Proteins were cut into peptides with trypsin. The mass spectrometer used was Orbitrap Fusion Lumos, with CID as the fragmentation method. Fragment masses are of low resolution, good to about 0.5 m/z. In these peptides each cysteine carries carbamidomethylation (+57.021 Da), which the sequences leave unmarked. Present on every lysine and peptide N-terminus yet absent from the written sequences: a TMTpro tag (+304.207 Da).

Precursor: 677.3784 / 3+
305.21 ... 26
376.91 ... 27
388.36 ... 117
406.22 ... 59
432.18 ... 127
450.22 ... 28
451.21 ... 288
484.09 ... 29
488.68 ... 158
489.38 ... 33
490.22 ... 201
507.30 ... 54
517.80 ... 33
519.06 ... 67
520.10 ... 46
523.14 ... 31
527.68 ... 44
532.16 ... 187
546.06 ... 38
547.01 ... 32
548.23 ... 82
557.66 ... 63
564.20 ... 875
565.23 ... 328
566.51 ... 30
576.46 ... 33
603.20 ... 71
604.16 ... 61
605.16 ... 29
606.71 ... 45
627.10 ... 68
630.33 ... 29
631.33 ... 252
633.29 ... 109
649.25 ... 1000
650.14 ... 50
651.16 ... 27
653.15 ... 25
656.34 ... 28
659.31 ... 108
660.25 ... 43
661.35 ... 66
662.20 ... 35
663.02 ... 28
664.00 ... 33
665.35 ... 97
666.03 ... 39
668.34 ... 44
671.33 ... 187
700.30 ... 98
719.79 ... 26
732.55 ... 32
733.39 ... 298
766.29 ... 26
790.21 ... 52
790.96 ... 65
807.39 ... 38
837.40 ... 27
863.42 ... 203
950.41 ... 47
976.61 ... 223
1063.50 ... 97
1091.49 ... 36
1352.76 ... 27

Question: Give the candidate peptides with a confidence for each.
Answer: GQPLYLSCELNK
Probability: 0.99
Alternatives: none

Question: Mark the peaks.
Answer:
- 432.18: b5²⁺
- 451.21: y1
- 488.68: b6²⁺
- 490.22: b2
- 527.68: y6²⁺
- 532.16: b7²⁺
- 548.23: y2-NH3
- 565.23: y2
- 603.20: b8-H2O²⁺
- 661.35: y3-NH3
- 662.20: y3-NH3 iso1
- 671.33: p-H2O³⁺
- 700.30: b4
- 733.39: b10²⁺
- 807.39: y4
- 863.42: b5
- 950.41: y5-NH3
- 976.61: b6
- 1063.50: b7

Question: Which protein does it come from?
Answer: Titin (TTN, Q8WZ42), residues 12154 to 12165.

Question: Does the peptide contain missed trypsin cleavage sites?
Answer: None.

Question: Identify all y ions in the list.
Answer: y1, y2, y4 and y6.

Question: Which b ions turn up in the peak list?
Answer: b2, b4, b5, b6, b7 and b10.